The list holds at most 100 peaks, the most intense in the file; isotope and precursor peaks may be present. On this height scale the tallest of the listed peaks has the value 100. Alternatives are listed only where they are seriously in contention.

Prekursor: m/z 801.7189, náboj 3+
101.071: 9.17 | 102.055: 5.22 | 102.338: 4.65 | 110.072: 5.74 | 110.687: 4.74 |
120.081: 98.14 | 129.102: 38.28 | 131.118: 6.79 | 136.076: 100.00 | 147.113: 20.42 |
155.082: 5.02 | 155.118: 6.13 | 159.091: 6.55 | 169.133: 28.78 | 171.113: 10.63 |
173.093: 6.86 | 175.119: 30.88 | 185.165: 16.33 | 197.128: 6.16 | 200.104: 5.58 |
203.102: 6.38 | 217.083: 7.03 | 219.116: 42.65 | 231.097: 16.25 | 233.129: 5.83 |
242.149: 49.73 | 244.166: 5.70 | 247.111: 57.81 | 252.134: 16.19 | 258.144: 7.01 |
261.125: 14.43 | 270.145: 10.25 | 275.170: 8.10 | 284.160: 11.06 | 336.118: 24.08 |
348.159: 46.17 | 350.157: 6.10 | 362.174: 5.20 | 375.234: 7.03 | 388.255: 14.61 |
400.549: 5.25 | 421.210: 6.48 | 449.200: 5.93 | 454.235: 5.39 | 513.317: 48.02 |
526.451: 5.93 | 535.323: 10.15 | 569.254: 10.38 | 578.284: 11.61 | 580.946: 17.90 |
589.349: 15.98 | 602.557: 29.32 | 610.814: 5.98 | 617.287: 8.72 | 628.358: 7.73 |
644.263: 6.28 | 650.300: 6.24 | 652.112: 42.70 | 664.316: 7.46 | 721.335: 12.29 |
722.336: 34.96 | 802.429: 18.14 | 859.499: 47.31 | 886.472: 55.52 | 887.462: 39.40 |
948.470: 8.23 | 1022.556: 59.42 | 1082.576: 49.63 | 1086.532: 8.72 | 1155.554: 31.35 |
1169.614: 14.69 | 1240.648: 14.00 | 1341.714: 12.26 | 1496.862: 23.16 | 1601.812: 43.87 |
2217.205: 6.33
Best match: M[Oxidation]VTPTATASDTDNPVSTYFLQK - 90%
Modified residues: oxidation on M1
Share of listed intensity explained: 40%
Backbone bonds with an ion: 9 of 21
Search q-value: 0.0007
Protein match: Proteasome regulatory ATPase subunit 6 (Tb10.6k15.0580, Q38A02)
Protein positions: 5-26
Protein's organism: Trypanosoma brucei
Measured neutral mass: 2402.135 Da
Annotated peaks:
* 101.071 = Imm-Q
* 120.081 = Imm-F
* 129.102 = y1-H2O
* 136.076 = Imm-Y
* 147.113 = y1
* 219.116 = a2
* 247.111 = b2
* 252.134 = int(PTA-H2O)
* 258.144 = y2-NH3
* 270.145 = int(PTA)
* 275.170 = y2
* 284.160 = b3-CH4SO
* 348.159 = b3
* 388.255 = y3
* 535.323 = y4
* 617.287 = b6
* 886.472 = y7
* 1082.576 = y9

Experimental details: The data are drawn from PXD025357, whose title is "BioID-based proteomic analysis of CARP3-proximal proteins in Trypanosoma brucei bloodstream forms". Organism(s): Trypanosoma brucei. Sample details: material: cells; time: bloodstream form. Proteolysis was carried out with trypsin. The instrument in this experiment was Q Exactive. Note that fragments of known charge are reported as if singly charged.